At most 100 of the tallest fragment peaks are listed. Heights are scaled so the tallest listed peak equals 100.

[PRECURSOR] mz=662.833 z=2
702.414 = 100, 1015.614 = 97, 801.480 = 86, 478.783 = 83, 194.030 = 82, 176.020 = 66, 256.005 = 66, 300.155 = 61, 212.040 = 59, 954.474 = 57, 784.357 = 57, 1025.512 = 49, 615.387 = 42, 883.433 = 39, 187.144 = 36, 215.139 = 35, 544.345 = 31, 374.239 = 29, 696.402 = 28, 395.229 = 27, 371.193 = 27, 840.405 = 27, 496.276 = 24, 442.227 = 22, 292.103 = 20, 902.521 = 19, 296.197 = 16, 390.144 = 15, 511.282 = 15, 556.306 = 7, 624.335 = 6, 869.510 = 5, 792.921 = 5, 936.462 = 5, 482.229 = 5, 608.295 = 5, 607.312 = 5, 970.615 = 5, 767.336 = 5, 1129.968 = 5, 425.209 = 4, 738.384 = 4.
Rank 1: ADIAAVC[Carbamidomethyl]QTFTK
Assignment confidence: 0.99
Could also be: none close
Formula: C57H93N15O19S; Share of listed intensity explained: 25%; Bond coverage: 6 of 11; Measured neutral mass: 1323.651 Da
Annotation:
395.229 → y(3)
496.276 → y(4)
624.335 → y(5)
883.433 → y(7)
954.474 → y(8)
1025.512 → y(9)
300.155 → b(3)
371.193 → b(4)
442.227 → b(5)
607.312 → y(5)-NH3
767.336 → y(6)-NH3
936.462 → y(8)-H2O
390.144 → C[Carbamidomethyl]QT internal

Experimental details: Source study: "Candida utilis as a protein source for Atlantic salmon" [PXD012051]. Sample from Salmo salar. Sample conditions: material: blood plasma. Proteolysis: trypsin. Note that the instrument was Q Exactive.